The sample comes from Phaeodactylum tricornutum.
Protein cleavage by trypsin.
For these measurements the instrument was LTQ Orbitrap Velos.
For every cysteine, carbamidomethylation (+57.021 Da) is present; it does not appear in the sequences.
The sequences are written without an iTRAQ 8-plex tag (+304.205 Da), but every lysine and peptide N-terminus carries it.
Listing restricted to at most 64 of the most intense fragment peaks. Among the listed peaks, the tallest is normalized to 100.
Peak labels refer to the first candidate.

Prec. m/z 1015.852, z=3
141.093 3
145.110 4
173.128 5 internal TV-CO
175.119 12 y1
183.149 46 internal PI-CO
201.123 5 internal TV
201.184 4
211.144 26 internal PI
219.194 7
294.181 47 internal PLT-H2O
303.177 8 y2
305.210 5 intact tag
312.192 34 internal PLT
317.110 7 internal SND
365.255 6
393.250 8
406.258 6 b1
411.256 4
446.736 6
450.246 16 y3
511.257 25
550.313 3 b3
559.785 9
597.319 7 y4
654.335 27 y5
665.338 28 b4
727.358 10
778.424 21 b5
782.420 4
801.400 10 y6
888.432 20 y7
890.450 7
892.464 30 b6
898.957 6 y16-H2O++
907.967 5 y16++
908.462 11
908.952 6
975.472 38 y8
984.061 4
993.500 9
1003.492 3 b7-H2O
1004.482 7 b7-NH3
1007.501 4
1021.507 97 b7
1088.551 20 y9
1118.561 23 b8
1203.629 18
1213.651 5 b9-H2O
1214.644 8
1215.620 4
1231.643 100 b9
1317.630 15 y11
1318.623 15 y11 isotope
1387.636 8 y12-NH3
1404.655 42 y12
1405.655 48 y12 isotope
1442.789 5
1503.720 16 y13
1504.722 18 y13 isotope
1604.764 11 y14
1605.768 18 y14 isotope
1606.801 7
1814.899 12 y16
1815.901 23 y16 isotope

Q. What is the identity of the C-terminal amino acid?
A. Arginine (R)

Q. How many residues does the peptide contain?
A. Length: 25 residues.

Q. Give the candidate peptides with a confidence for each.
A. TGSDLNEPIPLTVSNDLSSFGFFQR (secure, 99%)